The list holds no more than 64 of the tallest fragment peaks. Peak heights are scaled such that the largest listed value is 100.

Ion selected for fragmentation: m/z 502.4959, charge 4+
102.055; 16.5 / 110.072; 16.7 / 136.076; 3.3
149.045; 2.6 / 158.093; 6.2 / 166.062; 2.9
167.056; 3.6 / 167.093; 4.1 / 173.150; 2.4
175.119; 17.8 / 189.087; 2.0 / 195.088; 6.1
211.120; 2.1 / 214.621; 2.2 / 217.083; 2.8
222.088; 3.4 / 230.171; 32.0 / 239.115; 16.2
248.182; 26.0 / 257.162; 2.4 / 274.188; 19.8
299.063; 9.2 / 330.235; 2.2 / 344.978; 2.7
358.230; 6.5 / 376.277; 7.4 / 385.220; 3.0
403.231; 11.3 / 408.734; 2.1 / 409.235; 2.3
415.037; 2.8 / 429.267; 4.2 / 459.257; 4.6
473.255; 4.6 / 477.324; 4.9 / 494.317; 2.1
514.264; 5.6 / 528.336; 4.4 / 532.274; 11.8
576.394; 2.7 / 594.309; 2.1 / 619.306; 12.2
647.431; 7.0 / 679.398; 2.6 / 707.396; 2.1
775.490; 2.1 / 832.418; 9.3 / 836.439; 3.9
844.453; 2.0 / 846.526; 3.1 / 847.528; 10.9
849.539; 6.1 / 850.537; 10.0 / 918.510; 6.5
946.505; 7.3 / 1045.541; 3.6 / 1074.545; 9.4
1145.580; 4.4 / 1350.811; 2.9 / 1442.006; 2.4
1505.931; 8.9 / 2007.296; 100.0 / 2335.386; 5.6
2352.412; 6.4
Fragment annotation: [(175.12, "y1 +R"), (274.19, "y2 +V"), (403.23, "y3 +E"), (532.27, "y4 +E"), (619.31, "y5 +S"), (832.42, "b5"), (473.26, "b6²⁺ +I"), (1074.55, "b7 +E"), (1145.58, "b8 +A"), (158.09, "y1-NH3"), (257.16, "y2-NH3"), (385.22, "y3-H2O"), (514.26, "y4-H2O"), (102.06, "imm(E)"), (110.07, "imm(H)"), (136.08, "imm(Y)"), (230.17, "cleaved tag")]
Best match: (tmt)-THYSNIEANESEEVR (confident)
Mods: a TMT 6/10/11-plex tag on the N-terminus; Monoisotopic mass: 2005.9544 Da; Precursor mass error: +0.0 ppm; Intensity explained: 36%; Bond coverage: 9 of 14; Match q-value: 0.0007; Neutral mass: 2005.954 Da

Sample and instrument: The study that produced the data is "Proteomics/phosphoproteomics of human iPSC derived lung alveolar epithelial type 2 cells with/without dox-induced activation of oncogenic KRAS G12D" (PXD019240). Derived from Homo sapiens. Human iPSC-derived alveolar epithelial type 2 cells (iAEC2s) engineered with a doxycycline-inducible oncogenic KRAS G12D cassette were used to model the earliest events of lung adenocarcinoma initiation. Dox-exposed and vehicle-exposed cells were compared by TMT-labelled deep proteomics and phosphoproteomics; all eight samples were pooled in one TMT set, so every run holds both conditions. Digested with trypsin. The instrument in this experiment was Q Exactive HF-X. Multiply charged fragments may be listed at their singly charged m/z, since the data were charge-deconvoluted.